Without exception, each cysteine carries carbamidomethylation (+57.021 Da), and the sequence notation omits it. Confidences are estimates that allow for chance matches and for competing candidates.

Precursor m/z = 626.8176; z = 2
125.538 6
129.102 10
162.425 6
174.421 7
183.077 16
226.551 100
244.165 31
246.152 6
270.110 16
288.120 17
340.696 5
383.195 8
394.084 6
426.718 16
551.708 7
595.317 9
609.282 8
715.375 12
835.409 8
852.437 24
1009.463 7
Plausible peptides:
* (ac)-SASLHTQNQPK | 0.90
PTMs: acetylation on the N-terminus | Calculated monoisotopic mass: 1251.6208 Da | Mass error: -0.1 ppm | From protein: E3 ubiquitin-protein ligase (FOMPIDRAFT_1017735, S8E4N7) | Location: 2-12 | Precursor neutral mass: 1251.621 Da | Order taken from the database: S1-S3, T6-Q9, P10-K11
Fragment annotation: y1-H2O+ 129.102, b2-H2O+ 183.077, y2+ 244.165, b3-H2O+ 270.110, b3+ 288.120, b4-H2O+ 383.195, y7++ 426.718, y6+ 715.375, y7-NH3+ 835.409, y7+ 852.437, b9+ 1009.463

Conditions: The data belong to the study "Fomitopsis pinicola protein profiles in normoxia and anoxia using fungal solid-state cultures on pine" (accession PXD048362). Species sampled: Fomitopsis pinicola. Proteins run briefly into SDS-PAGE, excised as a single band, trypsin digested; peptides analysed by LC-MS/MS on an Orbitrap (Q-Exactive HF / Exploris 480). Digestion: trypsin. Tandem mass spectra were obtained on Orbitrap Exploris 480.